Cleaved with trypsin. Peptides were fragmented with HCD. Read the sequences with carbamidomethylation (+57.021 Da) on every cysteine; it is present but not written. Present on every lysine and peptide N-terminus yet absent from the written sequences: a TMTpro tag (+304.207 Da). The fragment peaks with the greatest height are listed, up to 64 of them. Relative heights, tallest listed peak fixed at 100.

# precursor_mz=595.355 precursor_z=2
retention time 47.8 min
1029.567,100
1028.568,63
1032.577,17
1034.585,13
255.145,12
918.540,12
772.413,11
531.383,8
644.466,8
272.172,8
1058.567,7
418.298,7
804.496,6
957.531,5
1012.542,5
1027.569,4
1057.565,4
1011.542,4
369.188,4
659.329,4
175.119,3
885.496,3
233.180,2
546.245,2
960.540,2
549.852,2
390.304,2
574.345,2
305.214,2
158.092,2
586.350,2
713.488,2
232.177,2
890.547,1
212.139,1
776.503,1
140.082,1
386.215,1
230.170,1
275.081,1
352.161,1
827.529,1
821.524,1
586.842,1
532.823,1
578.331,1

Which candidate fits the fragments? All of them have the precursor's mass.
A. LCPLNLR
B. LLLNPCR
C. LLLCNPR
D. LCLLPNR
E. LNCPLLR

LLLCNPR, choice C.

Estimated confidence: 0.99
Fragment assignments: y2-NH3 at 255.145; b5 at 918.540; y6 at 772.413; b2 at 531.383; b3 at 644.466; y2 at 272.172; b1 at 418.298; b4 at 804.496; y3-NH3 at 369.188; y5 at 659.329; y1 at 175.119; y4 at 546.245; a1 at 390.304; cleaved tag at 305.214; y1-NH3 at 158.092; parent-H2O^2 at 586.350; a5 at 890.547; a4 at 776.503; y3 at 386.215; parent-NH3^2 at 586.842